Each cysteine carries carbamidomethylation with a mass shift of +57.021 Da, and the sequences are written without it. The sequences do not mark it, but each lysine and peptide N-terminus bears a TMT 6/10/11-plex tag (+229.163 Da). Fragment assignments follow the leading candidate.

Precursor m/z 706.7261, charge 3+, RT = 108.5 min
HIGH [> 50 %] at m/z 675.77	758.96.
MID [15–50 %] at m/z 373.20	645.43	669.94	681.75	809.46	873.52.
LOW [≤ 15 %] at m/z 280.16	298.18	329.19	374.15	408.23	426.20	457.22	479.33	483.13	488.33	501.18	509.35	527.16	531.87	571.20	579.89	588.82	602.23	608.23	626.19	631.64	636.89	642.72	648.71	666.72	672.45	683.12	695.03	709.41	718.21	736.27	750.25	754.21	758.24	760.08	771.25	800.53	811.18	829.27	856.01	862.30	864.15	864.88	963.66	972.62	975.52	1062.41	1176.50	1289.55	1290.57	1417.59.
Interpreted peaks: 373.20 is y4; 501.18 is y5; 602.23 is y6; 829.27 is y8; 975.52 is b7; 1289.55 is b10; 645.43 is b10 2+; 1417.59 is b11; 709.41 is b11 2+; 758.96 is b12 2+; 809.46 is b13 2+; 873.52 is b14 2+; 972.62 is b16 2+; 579.89 is b9-H2O 2+; 800.53 is b13-H2O 2+; 963.66 is b16-H2O 2+; 864.88 is b14-H2O 2+ or b14-NH3 2+; 374.15 is y4 M+1; 1290.57 is b10 M+1
Proposed peptide: LLDFGSLSNLQVTQPTVG
Probability correct: 90%
Not ruled out: nothing close
Theoretical neutral mass: 2117.1571 Da; Error: -0.3 ppm; Share of listed intensity explained: 53%; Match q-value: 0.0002; Protein match: Small ribosomal subunit protein eS17 (Rps17, P63276); Residues: 108-125; Organism: Mus musculus; Peptide ends: one end was not made by the enzyme

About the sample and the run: Sample origin: Mus musculus. The protease here was trypsin. Fragmentation was done with CID. Fragment m/z values are accurate only to about 0.5.